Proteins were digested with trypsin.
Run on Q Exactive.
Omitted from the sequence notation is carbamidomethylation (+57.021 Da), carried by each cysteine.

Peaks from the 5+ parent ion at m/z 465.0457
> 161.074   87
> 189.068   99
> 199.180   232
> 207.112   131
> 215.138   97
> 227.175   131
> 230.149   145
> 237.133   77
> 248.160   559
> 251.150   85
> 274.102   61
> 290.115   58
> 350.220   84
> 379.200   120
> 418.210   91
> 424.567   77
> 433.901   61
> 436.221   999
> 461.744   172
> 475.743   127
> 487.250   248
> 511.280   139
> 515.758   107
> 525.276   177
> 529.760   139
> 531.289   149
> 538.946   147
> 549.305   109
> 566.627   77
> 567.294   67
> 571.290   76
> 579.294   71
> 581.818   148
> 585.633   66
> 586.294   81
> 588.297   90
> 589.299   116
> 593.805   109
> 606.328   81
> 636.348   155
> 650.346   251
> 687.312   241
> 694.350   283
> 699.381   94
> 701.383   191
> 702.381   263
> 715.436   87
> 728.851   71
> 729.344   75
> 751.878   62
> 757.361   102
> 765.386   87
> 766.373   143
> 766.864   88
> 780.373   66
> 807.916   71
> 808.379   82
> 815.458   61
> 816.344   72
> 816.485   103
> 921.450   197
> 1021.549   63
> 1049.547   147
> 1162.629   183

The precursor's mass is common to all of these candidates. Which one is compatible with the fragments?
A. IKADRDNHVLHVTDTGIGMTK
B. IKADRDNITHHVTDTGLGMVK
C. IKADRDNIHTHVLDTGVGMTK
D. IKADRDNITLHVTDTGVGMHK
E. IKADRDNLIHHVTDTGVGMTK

Option A.

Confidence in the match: very high
What each peak is: 161.074 internal-GM-CO, 189.068 internal-GM, 230.149 y2-H2O, 237.133 internal-HV, 248.160 y2, 251.150 internal-LH, 274.102 internal-DTG, 290.115 internal-GMT, 350.220 internal-HVL, 379.200 y3, 418.210 y4-H2O, 433.901 b11³⁺, 436.221 y4, 475.743 b8²⁺, 525.276 b9²⁺, 531.289 y5-H2O, 538.946 b14³⁺, 549.305 y5, 571.290 y11-H2O²⁺, 581.818 b10²⁺, 589.299 y6-NH3, 606.328 y6, 650.346 b11²⁺, 699.381 b6, 807.916 b14²⁺, 1021.549 a9, 1049.547 b9, 1162.629 b10